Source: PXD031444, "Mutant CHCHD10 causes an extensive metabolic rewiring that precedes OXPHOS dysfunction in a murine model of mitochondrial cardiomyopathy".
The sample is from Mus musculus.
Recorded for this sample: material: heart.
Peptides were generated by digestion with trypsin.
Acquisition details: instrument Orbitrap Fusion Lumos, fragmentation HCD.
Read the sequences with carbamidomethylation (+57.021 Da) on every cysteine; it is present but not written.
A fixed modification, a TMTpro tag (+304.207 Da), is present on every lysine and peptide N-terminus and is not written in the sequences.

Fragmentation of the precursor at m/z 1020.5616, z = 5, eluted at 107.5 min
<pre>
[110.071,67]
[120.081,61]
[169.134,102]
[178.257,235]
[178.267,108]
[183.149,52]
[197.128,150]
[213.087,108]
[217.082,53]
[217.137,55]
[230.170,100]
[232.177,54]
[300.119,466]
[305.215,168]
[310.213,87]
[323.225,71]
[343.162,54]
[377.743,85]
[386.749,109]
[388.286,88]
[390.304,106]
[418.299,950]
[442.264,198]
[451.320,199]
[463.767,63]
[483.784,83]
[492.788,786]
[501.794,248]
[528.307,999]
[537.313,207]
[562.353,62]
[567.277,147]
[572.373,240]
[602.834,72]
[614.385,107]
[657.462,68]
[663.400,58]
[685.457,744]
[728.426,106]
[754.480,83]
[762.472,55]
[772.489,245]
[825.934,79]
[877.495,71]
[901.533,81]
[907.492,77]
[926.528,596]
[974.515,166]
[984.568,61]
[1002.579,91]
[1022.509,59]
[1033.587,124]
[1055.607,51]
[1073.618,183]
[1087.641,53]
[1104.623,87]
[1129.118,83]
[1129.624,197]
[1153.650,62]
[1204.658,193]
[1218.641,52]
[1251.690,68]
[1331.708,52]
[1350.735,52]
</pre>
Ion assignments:
ion	m/z
y1 +K	451.320
y2 +Y	614.385
y3 +N	728.426
y5 +PT	926.528
y5++	463.767
y8 +GGI	1153.650
b1 +L	418.299
b3 +PG	572.373
b4 +I	685.457
b5 +S	772.489
b6 +E	901.533
b7 +T	1002.579
b8 +A	1073.618
b9 +M	1204.658
y10-CH4SO	1350.735
b5-H2O	754.480
b7-H2O	984.568
b8-H2O	1055.607
a1	390.304
a4	657.462
internal PV-CO	169.134
internal PV	197.128
internal SE	217.082
internal IPV	310.213
internal AGVD	343.162
internal KE	562.353
internal TKE	663.400
internal VTKE	762.472
immonium H	110.071
immonium F	120.081
whole tag	305.215
Ranked matches:
1. LPGISETAMIFAGVDVTKEPIPVLPTVHYNM[+15.9949]GGIPTNYK	90%
Error: -0.6 ppm | Share of listed intensity explained: 49% | Bond coverage: 13 of 38 | Protein match: Succinate dehydrogenase [ubiquinone] flavoprotein subunit, mitochondrial (Sdha, Q8K2B3) | Protein's organism: Mus musculus | Precursor neutral mass: 5097.772 Da